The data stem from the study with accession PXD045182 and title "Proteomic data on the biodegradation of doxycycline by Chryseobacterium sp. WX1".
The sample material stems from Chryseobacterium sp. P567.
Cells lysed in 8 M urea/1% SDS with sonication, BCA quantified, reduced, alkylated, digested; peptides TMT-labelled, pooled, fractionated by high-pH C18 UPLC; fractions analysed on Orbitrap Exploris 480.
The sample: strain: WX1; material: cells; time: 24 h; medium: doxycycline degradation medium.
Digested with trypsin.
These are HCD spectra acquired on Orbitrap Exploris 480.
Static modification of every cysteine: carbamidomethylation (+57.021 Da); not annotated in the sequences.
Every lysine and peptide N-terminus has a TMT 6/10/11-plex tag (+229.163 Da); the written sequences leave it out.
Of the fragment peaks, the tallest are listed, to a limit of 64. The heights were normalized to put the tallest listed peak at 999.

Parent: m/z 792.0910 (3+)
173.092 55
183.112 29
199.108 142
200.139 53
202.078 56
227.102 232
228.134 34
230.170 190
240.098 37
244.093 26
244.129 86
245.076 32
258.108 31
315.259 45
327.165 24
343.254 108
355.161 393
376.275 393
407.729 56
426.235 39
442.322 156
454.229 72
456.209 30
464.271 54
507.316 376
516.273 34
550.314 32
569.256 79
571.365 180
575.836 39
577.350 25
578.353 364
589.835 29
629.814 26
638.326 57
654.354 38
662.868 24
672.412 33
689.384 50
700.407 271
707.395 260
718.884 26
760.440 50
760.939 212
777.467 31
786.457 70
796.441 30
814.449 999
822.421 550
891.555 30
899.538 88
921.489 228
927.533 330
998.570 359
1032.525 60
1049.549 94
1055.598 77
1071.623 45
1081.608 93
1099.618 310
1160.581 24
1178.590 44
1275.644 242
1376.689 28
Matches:
1. IVEENIATPEQVDEAMK [0.99]
Backbone bonds with an ion: 16 of 16 | Precursor neutral mass: 2373.251 Da | Order not fixed by the main ion series: none
Peak labels: 173.092 (int. AT), 199.108 (int. TP), 200.139 (int. NI-CO), 227.102 (int. PE), 228.134 (int. NI), 230.170 (whole tag), 240.098 (int. EQ-H2O), 244.093 (int. EN), 245.076 (int. DE), 258.108 (int. EQ), 315.259 (a(1)), 343.254 (b(1)), 355.161 (int. PEQ), 376.275 (y(1)), 442.322 (b(2)), 454.229 (int. PEQV), 456.209 (int. TPEQ), 507.316 (y(2)), 516.273 (y(7)-H2O²⁺), 569.256 (int. PEQVD), 571.365 (b(3)), 578.353 (y(3)), 629.814 (y(9)-NH3²⁺), 638.326 (y(9)²⁺), 672.412 (a(4)), 689.384 (y(4)-H2O), 700.407 (b(4)), 707.395 (y(4)), 786.457 (a(5)), 796.441 (b(5)-H2O), 814.449 (b(5)), 822.421 (y(5)), 899.538 (a(6)), 921.489 (y(6)), 927.533 (b(6)), 998.570 (b(7)), 1032.525 (y(7)-NH3), 1049.549 (y(7)), 1071.623 (a(8)), 1081.608 (b(8)-H2O), 1099.618 (b(8)), 1160.581 (y(8)-H2O), 1178.590 (y(8)), 1275.644 (y(9)), 1376.689 (y(10))